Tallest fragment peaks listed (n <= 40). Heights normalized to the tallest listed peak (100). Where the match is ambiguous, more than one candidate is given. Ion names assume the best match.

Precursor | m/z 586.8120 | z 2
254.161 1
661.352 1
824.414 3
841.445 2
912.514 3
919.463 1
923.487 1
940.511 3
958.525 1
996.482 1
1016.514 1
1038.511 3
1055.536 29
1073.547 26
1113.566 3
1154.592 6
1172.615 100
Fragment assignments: 919.463 -> y9; 1016.514 -> y10 +P; 254.161 -> b2 +RP; 841.445 -> b8; 940.511 -> b9 +V; 1055.536 -> b10 +D; 661.352 -> b7-NH3; 824.414 -> b8-NH3; 923.487 -> b9-NH3; 1038.511 -> b10-NH3; 912.514 -> a9; 1172.615 -> precursor
Hits:
1. RPRGGPGYVDV (confidence 99%)
Modifications: none
Molecular formula: C51H81N17O15
Precursor error: -0.3 ppm
Protein match: Solute carrier family 12 member 9 (SLC12A9, Q9BXP2)
Protein's organism: Homo sapiens
Measured neutral mass: 1171.609 Da
Stretches of unproven order: R3-Y8

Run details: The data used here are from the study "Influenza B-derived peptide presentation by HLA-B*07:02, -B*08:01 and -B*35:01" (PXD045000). Source organism: Homo sapiens. Conditions of this sample: strain: C1R.B*07:02; material: B-lymphoblastoid cells; genotype: transfected with HLA-B*07:02; treatment: uninfected; extract: HLA class I peptides immunopurified with W6/32 antibody; fraction: pool 2. Protease digestion: not performed. The mass spectrometer used for acquisition was Q Exactive.